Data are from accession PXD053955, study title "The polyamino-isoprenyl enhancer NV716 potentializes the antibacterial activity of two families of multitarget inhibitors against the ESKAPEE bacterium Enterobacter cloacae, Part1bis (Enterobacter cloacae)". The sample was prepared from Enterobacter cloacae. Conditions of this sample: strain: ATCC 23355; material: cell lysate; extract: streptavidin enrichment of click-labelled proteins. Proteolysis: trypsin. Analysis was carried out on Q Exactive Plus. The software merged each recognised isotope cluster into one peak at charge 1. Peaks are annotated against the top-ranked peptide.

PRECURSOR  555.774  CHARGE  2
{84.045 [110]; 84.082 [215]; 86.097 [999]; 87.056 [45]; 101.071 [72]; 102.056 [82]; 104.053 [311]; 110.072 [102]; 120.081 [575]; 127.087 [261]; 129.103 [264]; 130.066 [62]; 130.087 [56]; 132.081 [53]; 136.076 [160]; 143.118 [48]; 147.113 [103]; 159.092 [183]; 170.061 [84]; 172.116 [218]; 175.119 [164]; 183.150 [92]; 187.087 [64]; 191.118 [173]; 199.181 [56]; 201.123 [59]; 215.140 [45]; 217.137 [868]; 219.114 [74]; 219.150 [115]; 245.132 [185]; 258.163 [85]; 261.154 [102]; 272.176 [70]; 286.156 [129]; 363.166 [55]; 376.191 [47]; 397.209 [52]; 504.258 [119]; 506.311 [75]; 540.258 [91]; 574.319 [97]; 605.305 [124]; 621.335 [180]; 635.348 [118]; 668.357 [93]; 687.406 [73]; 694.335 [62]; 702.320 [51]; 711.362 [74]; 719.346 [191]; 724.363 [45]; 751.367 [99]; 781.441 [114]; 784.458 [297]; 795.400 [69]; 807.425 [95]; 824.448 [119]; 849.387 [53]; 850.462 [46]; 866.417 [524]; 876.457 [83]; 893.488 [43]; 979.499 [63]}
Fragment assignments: {"y1 +K": 147.113, "y2 +N": 261.154, "y4 +WG": 504.258, "y5 +T": 605.305, "y6 +N": 719.346, "y7 +F": 866.417, "y8 +L": 979.499, "b2 +ML": 245.132, "y1-H2O": 129.103, "y1-NH3": 130.087, "y6-NH3": 702.320, "y7-NH3": 849.387, "a2": 217.137, "internal FNT": 363.166, "imm K-NH3": 84.082, "imm L/I": 86.097, "imm N": 87.056, "imm M": 104.053, "imm F": 120.081, "imm W": 159.092}
Proposed sequence: MLFNTWGNK - 0.99
PTMs: none; Molecular formula: C51H75N13O13S; Theoretical neutral mass: 1109.5328 Da; Intensity explained: 54%; Cleavages seen: 7 of 8; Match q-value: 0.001; Neutral mass: 1109.533 Da; Order not fixed by the main ion series: W6-G7